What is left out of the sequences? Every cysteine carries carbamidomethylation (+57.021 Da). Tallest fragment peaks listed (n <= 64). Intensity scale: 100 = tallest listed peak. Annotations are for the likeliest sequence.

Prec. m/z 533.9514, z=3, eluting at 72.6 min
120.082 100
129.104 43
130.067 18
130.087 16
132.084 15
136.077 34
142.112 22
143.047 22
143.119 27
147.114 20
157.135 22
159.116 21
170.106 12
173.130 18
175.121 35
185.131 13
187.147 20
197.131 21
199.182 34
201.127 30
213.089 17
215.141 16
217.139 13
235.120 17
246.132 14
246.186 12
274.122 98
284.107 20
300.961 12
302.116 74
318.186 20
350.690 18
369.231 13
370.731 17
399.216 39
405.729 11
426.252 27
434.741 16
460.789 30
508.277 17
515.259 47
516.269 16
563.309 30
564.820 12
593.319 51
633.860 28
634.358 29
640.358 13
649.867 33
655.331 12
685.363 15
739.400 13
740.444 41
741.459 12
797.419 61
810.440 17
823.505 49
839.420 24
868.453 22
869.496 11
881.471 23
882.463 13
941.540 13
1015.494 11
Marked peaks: 120.082 F immonium, 274.122 a2, 302.116 b2, 797.419 y7, 593.319 y11++, 399.216 y7++, 175.121 y1, 649.867 y12++, 563.309 y5, 426.252 y4, 868.453 y8, 284.107 b2-H2O, 318.186 int(GLF), 350.690 y6++, 508.277 y9++, 434.741 y8++, 369.231 y3, 882.463 b8-H2O, 564.820 y10++
Ranking: {"DWLGLFAPHHGPPR": "99%"}
Mods: none; Elemental formula: C76H106N22O17; Monoisotopic mass: 1598.8106 Da; Error: +13.6 ppm; Intensity explained: 43%; Bond coverage: 11 of 13; Source protein: Acyl-coenzyme A diphosphatase NUDT19 (NUDT19, A8MXV4); Position in protein: 75-88; Residues whose order the peaks leave open: D1-W2

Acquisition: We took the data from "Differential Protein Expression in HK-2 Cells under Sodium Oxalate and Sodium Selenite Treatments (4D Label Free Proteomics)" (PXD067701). The sample was sourced from Homo sapiens. Sample conditions: strain: HK-2; material: cells. The proteins had been digested by trypsin. Run on Q Exactive, fragmented with HCD.